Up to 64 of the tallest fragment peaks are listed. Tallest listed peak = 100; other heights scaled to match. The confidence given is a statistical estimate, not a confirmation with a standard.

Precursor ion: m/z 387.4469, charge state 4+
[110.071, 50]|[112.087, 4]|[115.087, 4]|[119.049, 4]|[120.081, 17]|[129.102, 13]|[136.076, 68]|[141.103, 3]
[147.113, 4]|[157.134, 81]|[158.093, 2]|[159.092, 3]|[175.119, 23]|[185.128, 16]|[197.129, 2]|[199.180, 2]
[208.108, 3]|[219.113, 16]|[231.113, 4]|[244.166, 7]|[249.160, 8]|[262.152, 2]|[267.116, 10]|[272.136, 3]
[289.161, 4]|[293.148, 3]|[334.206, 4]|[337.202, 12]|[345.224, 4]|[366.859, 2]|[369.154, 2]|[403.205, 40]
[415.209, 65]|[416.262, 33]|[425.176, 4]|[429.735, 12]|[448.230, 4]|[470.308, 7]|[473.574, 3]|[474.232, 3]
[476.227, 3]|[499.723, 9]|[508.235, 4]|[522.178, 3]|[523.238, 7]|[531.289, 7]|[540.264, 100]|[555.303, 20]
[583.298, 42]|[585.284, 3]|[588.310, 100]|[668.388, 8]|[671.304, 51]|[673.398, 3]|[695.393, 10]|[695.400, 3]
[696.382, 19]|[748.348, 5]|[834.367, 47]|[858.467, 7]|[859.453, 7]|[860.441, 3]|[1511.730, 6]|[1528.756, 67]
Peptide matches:
#1 QFRPAIYMHNNR, confident, 99%
PTMs: none | Molecular formula: C68H103N23O17S | Precursor error: -2.5 ppm | Bond coverage: 8 of 11 | From protein: Uridine diphosphate glucose pyrophosphatase NUDT14 (NEMVEDRAFT_v1g170741, A7SHP4) | Protein positions: 62-73 | Species: Nematostella vectensis | Precursor neutral mass: 1545.758 Da | Residues whose order the peaks leave open: F2-A5
Peak assignments: 175.119 y1 | 289.161 y2 | 403.205 y3 | 540.264 y4 | 671.304 y5 | 834.367 y6 | 474.232 y7++ | 473.574 y11+++ | 158.093 y1-NH3 | 272.136 y2-NH3 | 523.238 y4-NH3 | 415.209 b3-NH3 | 208.108 b3-NH3++ | 583.298 b5-NH3 | 695.400 b6-H2O | 696.382 b6-NH3 | 858.467 b7-H2O | 859.453 b7-NH3 | 429.735 b7-H2O++ | 157.134 int. AI-CO | 185.128 int. AI | 110.071 H immonium | 112.087 R-NH3 immonium | 120.081 F immonium | 136.076 Y immonium

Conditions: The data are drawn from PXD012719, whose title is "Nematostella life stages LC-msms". The sample was sourced from Nematostella vectensis. The peptides result from digestion with trypsin. Note that the instrument was Q Exactive. Fragments with a clear isotope pattern were recalculated as singly charged ions.